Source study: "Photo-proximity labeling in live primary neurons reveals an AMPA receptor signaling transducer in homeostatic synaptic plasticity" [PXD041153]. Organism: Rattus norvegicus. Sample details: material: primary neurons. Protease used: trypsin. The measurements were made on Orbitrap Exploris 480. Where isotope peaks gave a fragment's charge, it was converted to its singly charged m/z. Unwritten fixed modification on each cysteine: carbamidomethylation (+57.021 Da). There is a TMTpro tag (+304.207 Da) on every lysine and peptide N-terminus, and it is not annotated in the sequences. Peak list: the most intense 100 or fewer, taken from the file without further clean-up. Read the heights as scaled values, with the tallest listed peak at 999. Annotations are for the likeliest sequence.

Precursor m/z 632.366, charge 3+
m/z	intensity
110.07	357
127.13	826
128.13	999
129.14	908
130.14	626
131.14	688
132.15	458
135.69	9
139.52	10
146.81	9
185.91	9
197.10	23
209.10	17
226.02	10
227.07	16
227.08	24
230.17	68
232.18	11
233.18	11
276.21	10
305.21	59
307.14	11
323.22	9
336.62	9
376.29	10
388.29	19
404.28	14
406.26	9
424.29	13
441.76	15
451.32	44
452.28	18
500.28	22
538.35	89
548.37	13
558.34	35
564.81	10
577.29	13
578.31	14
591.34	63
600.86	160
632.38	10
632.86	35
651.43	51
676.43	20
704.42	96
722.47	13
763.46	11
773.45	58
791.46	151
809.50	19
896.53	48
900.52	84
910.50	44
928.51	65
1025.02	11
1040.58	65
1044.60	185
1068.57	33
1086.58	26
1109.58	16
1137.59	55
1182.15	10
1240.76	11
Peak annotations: 451.32 -> y1, 538.35 -> y2, 651.43 -> y3, 722.47 -> y4, 809.50 -> y5, 896.53 -> y6, 406.26 -> b1, 591.34 -> b3, 704.42 -> b4, 791.46 -> b5, 928.51 -> b6, 500.28 -> b7 2+, 1086.58 -> b8, 773.45 -> b5-H2O, 910.50 -> b6-H2O, 1068.57 -> b8-H2O, 578.31 -> b9-H2O 2+, 676.43 -> a4, 763.46 -> a5, 900.52 -> a6, 209.10 -> internal HA, 110.07 -> Imm-H, 305.21 -> tag ion, 127.13 -> reporter, 128.13 -> reporter, 129.14 -> reporter, 130.14 -> reporter, 131.14 -> reporter, 132.15 -> reporter
Peptide candidates:
1) TQGLSHASSAISK: 0.99
PTMs: only the fixed ones
Chemical formula: C69[13C]14H141N19[15N]4O26
Monoisotopic mass: 1894.0769 Da
Matched intensity: 86%
Bond coverage: 11 of 12
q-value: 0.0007
Protein's organism: Rattus norvegicus
Order not fixed by the main ion series: Q2-G3